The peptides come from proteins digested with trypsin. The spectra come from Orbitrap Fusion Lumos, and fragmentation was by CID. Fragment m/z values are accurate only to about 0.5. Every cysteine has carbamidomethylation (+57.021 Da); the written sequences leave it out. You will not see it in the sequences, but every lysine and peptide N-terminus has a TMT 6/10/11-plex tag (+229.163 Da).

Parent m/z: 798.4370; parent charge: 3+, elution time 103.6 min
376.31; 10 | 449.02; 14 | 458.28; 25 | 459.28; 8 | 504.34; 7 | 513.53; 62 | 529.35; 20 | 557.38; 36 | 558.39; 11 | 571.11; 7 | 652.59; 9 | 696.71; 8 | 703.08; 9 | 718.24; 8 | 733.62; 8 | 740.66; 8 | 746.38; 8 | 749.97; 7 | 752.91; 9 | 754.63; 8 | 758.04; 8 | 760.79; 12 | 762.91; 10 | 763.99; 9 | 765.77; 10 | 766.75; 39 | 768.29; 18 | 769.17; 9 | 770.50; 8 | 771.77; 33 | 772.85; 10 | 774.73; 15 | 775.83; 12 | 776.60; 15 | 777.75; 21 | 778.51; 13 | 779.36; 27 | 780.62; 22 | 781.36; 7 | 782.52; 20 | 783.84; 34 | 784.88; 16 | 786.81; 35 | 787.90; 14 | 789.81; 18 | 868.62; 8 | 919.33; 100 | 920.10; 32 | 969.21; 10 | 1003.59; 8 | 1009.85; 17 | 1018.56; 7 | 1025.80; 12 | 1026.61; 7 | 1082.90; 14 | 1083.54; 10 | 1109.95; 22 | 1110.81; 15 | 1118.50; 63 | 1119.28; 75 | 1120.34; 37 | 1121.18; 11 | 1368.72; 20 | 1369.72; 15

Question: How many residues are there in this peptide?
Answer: Peptide length = 14 residues.

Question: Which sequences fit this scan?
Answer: NNVPATYTYDEYKK
Match probability: 99%

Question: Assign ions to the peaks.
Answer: y11++ at 919.33; y4++ at 513.53; b3 at 557.38; b2 at 458.28; a3 at 529.35; b10 at 1368.72; b13++ at 1009.85; b10 isotope at 1369.72; y3++ at 449.02; y4 or y13++ at 1025.80; b3 isotope at 558.39; y1 at 376.31; y7++ at 703.08; y6++ at 652.59; b11-H2O++ at 740.66; b2 isotope at 459.28; y2 at 733.62; y5++ at 571.11